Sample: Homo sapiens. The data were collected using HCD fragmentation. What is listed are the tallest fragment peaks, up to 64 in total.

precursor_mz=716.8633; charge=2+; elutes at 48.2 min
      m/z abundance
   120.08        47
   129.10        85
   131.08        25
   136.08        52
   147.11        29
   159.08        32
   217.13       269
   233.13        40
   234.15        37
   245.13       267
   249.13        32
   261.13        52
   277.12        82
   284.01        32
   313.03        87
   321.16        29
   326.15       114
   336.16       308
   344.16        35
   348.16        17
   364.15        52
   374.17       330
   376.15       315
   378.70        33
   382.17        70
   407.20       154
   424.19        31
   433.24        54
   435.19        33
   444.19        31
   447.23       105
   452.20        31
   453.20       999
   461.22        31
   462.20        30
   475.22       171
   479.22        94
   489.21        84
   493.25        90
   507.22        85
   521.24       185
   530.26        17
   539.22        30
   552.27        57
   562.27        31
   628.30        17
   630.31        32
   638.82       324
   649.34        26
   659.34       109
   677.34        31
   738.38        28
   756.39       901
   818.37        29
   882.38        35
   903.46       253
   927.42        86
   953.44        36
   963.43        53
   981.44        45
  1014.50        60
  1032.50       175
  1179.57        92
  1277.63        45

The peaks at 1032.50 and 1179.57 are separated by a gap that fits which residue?
The observed gap, 147.07, agrees with the residue mass of phenylalanine (F), 147.07.

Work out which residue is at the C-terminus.
It is lysine (K).

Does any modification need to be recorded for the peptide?
The answer is no.

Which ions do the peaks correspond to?
y_1 +K = 147.11, y_2 +S = 234.15, y_4 +AQ = 433.24, y_6 +PE = 659.34, y_7 +P = 756.39, y_7++ = 378.70, y_8 +F = 903.46, y_9 +E = 1032.50, y_10 +F = 1179.57, y_11++ +P = 638.82, b_5 = 530.26, b_6 +F = 677.34, y_7-H2O = 738.38, y_9-H2O = 1014.50, y_11-NH3++ = 630.31, a_2 = 129.10, a_6 = 649.34, internal PFE = 374.17, internal FEF = 424.19, internal PFEF = 521.24, imm. F = 120.08

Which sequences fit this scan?
- GVPFEFPPEAQSK (very strong)

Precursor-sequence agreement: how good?
Error +6.0 ppm vs. calculated m/z 716.8590.

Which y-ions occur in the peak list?
y1, y2, y4, y6, y7, y8, y9, y10 and y11.